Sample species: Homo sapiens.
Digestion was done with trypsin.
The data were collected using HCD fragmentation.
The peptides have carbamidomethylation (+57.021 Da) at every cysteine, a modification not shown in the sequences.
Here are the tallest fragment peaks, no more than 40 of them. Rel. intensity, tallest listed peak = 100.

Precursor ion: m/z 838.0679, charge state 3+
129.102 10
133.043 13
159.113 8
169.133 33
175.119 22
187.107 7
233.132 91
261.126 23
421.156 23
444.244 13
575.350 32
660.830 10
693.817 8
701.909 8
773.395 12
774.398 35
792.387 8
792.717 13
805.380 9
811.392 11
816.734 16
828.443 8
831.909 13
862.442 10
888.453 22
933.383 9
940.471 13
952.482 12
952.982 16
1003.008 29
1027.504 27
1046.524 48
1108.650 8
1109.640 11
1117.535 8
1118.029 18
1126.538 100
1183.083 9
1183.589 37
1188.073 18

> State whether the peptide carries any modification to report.
Yes (oxidation on M1).

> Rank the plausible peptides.
M(+15.99)ICSTQLDRAHGVSSYDTVISR - high

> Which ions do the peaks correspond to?
133.043: immonium C(cam)
159.113: VS-CO internal
175.119: y1
187.107: VS internal
233.132: a2
261.126: b2
421.156: b3
575.350: y5
660.830: y12++
693.817: b12++
774.398: y14++
816.734: precursor-CH4SO+++
831.909: y15++
888.453: y16++
940.471: y8
952.482: y17++
952.982: y17++ iso1
1003.008: y18++
1027.504: y9
1046.524: y19++
1118.029: y20-NH3++
1126.538: y20++
1183.083: y21++
1183.589: y11

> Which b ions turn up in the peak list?
b2, b3 and b12.